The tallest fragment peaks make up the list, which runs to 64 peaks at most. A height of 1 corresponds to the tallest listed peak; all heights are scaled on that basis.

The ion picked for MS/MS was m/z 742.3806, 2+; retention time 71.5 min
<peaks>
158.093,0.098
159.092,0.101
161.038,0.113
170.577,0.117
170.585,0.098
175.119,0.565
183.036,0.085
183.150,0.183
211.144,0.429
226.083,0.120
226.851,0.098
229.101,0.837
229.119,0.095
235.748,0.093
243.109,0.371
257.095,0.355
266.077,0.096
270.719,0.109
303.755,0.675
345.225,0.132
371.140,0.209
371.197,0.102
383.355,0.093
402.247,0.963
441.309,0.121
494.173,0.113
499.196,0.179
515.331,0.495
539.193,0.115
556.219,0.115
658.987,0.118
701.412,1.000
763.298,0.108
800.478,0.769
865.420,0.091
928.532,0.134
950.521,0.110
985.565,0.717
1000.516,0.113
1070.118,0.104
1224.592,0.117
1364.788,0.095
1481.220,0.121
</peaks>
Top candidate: C[Pyro-carbamidomethyl]INQGQVWIGGIR - 0.75
Observed mass: 1482.747 Da
Ion assignments: [(158.093, "y1-NH3"), (159.092, "W immonium"), (175.119, "y1"), (229.101, "a2"), (243.109, "int NQ"), (257.095, "b2"), (345.225, "y3"), (371.140, "b3"), (402.247, "y4"), (499.196, "b4"), (515.331, "y5"), (539.193, "b5-NH3"), (556.219, "b5"), (701.412, "y6"), (800.478, "y7"), (928.532, "y8"), (985.565, "y9")]

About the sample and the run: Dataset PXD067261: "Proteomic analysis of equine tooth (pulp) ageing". Origin (species): Equus caballus. Recorded for this sample: material: dental pulp of cheek tooth; extract: guanidine hydrochloride extract. Protease for the digest: trypsin. Source instrument: Q Exactive HF.